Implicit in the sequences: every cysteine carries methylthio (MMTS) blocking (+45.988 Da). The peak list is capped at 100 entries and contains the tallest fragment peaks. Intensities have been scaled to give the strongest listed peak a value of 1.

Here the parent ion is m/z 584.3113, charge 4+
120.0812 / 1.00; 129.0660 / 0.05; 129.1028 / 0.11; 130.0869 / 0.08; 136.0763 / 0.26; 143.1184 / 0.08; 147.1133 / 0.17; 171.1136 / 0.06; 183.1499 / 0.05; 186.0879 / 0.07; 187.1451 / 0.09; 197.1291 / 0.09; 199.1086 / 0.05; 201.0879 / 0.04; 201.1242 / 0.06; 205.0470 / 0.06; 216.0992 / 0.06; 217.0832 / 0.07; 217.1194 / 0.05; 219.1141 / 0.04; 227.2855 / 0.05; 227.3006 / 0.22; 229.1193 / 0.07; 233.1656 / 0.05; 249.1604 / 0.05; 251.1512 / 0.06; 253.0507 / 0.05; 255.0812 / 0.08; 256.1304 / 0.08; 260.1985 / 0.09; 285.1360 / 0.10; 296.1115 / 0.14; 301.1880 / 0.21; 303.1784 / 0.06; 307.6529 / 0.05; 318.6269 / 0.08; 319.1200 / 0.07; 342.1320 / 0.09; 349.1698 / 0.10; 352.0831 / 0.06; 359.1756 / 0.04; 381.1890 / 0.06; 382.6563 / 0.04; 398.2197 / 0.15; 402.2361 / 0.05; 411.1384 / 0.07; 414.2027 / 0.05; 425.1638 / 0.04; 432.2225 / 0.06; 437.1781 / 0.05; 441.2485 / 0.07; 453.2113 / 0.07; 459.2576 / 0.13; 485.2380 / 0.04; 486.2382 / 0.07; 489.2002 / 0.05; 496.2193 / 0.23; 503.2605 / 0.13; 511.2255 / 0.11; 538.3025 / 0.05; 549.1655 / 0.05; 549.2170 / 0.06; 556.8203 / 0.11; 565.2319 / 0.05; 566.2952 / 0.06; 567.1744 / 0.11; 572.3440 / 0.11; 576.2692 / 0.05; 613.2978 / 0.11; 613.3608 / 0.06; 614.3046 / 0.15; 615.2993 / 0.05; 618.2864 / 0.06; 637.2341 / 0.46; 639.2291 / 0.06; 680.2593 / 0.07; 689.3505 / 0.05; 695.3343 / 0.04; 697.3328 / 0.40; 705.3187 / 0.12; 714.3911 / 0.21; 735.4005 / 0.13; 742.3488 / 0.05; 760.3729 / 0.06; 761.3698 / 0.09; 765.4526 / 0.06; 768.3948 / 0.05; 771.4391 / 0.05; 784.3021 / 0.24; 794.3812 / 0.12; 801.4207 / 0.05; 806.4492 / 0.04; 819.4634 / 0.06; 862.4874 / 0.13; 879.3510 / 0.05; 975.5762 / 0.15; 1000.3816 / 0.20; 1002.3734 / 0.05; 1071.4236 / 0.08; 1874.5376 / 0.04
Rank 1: IFHPSDPLSDLHLEATTSLLK (confidence 99%)
Precursor mass error: -4.5 ppm; Order not shown by the fragments: I1-H3, P4-D6, S9-D10, E14-S18
Fragment matches: 147.1133 is y1+; 260.1985 is y2+; 187.1451 is y3++; 862.4874 is y8+; 975.5762 is y9+; 556.8203 is y10++; 613.3608 is y11++; 714.3911 is y13++; 819.4634 is y15++; 398.2197 is b3+; 697.3328 is b6+; 349.1698 is b6++; 794.3812 is b7+; 129.1028 is y1-H2O+; 130.0869 is y1-NH3+; 233.1656 is a2+; 437.1781 is internal-HPSD; 453.2113 is internal-SDLH; 120.0812 is immonium F

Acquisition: The sample under study is from Arabidopsis thaliana. Conditions of this sample: strain: Col-0; material: seedlings, 7-day-old; extract: streptavidin pull-down of biotinylated proteins, on-bead trypsin digest. Protein digestion was performed with trypsin. Acquisition: HCD on Orbitrap Exploris 480.